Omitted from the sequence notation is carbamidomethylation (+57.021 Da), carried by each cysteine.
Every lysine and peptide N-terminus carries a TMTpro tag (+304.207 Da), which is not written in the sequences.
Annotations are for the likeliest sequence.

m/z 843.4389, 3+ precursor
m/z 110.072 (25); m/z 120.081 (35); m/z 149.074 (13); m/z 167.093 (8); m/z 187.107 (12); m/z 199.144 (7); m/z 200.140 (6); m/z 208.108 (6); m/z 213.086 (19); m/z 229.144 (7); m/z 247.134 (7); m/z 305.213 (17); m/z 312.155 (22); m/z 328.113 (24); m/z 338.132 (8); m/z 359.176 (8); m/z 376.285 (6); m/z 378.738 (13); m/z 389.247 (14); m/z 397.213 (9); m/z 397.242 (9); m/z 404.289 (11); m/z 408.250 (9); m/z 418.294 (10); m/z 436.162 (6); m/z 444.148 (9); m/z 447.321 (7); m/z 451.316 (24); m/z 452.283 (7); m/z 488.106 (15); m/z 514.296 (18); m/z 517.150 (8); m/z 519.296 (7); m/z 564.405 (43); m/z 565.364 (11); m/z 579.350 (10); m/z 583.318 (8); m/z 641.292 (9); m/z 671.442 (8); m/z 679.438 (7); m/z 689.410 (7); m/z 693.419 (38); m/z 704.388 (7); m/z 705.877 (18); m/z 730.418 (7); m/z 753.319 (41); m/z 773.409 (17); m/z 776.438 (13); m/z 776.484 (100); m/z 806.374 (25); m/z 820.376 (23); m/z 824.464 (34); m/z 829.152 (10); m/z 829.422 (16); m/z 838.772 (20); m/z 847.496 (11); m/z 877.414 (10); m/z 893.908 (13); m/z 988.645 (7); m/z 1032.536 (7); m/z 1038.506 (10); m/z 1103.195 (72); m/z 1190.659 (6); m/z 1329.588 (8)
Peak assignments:
451.316,y1 +K
564.405,y2 +L
679.438,y3 +D
776.484,y4 +P
988.645,y6 +VL
452.283,b1 +F
565.364,b2 +L
693.419,b3 +Q
824.464,b4 +M
312.155,PDV internal
328.113,DDP internal
120.081,F immonium
305.213,intact tag
Interpretation: FLQMCNDDPDVLPDLK
Probability correct: 0.99
Mods: only the fixed ones
Chemical formula: C99[13C]14H180N22[15N]4O34S2
Error: +0.0 ppm
Matched intensity: 36%
Bonds covered: 9 of 15
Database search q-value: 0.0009
Taxon: Homo sapiens

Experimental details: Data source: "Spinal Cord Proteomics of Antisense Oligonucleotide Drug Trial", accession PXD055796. The material is from Homo sapiens. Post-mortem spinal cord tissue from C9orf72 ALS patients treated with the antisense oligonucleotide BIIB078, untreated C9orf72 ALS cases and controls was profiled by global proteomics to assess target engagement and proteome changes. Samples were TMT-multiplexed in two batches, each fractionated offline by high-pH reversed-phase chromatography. Protease used: trypsin. Spectra from Orbitrap Astral, fragmentation method HCD.